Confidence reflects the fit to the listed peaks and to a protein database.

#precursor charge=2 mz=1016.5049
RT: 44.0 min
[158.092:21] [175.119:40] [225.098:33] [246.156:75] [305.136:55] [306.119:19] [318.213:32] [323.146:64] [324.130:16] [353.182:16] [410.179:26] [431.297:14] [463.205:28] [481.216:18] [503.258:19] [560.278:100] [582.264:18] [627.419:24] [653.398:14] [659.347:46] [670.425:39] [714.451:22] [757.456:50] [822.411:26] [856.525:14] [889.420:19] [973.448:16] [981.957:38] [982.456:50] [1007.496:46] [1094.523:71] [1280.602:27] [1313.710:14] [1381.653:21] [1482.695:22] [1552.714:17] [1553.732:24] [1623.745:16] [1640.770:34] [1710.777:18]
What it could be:
* ELQSM[Oxidation]ADQEQVSPAAIKK[Carbamyl]: very weak
* ELQSM[Oxidation]ADQEQVSPAAIK[Carbamyl]K: very weak
Too few site-determining ions to place the modification firmly.
Marked peaks, taking the likeliest candidate: 318.213 -> y2; 431.297 -> y3; 670.425 -> y6; 757.456 -> y7; 856.525 -> y8; 653.398 -> y6-NH3; 822.411 -> y15-H2O²⁺; 353.182 -> b3-H2O; 1007.496 -> precursor-H2O²⁺

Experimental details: Sampled organism(s): Homo sapiens. Digest: trypsin. These are HCD spectra acquired on Q Exactive HF.